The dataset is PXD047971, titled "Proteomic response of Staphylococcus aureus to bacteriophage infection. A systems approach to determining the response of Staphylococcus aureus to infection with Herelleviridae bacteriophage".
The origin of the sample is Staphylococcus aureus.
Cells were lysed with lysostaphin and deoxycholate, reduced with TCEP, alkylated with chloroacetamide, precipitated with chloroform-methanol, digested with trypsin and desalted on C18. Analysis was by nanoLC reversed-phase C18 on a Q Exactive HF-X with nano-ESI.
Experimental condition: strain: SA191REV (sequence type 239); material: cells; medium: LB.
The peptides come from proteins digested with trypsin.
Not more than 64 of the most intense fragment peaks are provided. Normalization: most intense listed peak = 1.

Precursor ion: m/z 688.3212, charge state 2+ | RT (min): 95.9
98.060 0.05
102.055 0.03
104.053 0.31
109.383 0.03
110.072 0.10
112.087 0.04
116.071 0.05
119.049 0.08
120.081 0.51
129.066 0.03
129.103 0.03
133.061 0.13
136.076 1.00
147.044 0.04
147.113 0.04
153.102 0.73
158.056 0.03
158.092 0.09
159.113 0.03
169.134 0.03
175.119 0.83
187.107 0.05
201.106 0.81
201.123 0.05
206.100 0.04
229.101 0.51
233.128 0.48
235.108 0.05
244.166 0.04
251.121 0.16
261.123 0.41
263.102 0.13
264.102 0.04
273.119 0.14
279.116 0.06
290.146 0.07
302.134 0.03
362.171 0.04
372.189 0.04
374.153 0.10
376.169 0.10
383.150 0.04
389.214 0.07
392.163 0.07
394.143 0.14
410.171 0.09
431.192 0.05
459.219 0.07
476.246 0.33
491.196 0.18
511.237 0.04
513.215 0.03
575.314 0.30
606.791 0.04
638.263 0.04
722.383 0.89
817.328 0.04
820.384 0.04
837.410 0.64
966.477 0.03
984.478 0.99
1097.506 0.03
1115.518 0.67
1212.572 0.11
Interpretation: YPMFDFVSVDR
Estimated confidence: 99%
Could also be: none in contention
Modified residues: none
Calculated mass: 1374.6278 Da
Cleavages seen: 10 of 10
Observed mass: 1374.628 Da
Peaks accounted for: 175.119: y1+, 290.146: y2+, 389.214: y3+, 476.246: y4+, 575.314: y5+, 722.383: y6+, 837.410: y7+, 984.478: y8+, 1115.518: y9+, 1212.572: y10+, 606.791: y10++, 261.123: b2+, 392.163: b3+, 158.092: y1-NH3+, 273.119: y2-NH3+, 372.189: y3-NH3+, 459.219: y4-NH3+, 820.384: y7-NH3+, 1097.506: y9-H2O+, 374.153: b3-H2O+, 233.128: a2+, 159.113: VS-CO internal, 187.107: VS internal, 201.106: PM-CO internal, 229.101: PM internal, 235.108: FD-CO internal, 251.121: MF-CO internal, 263.102: FD internal, 279.116: MF internal, 302.134: SVD internal, 362.171: DFV internal, 376.169: PMF internal, 394.143: MFD internal, 410.171: FDF internal, 491.196: PMFD internal, 638.263: PMFDF internal, 104.053: Imm-M, 112.087: Imm-R-NH3, 120.081: Imm-F, 136.076: Imm-Y